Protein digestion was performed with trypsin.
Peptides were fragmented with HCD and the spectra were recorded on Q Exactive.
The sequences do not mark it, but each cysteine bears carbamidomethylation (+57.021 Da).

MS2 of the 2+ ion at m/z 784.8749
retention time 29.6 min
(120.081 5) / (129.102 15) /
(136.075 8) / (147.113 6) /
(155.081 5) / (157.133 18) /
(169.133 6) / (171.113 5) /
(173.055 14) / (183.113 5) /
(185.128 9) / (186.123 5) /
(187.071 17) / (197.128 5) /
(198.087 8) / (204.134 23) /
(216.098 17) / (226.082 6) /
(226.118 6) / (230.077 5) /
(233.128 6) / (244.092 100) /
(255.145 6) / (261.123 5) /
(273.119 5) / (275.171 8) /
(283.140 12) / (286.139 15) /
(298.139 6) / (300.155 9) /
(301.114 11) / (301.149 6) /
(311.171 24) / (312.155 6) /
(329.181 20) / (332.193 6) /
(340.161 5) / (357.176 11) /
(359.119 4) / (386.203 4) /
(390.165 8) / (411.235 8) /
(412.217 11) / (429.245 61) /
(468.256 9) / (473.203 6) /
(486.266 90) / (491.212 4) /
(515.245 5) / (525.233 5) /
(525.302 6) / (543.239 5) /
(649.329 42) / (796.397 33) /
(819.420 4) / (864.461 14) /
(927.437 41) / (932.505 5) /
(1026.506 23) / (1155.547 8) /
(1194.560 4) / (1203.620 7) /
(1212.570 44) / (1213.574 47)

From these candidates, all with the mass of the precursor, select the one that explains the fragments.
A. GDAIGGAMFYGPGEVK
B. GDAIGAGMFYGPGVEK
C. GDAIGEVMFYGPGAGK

GDAIGEVMFYGPGAGK, choice C. Count the b and y ions that match: 6 for A, 6 for B and 16 for C.

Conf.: confident, 99%
Assigned peaks:
mz,ion
120.081,Imm-F
129.102,y1-18
136.075,Imm-Y
147.113,y1
155.081,int. GP
157.133,int. AI-28
171.113,int. IG
173.055,b2
185.128,int. AI
186.123,y2-18
187.071,int. DA
204.134,y2
216.098,a3
226.082,b3-18
226.118,int. PGA
244.092,b3
275.171,y3
283.140,int. GPGA
286.139,int. GEV
300.155,int. DAI
329.181,a4
332.193,y4
357.176,b4
412.217,y5-17
429.245,y5
486.266,y6
515.245,a6
525.233,b6-18
543.239,b6
649.329,y7
796.397,y8
927.437,y9
1026.506,y10
1155.547,y11
1194.560,y12-18
1212.570,y12
1213.574,y12 M+1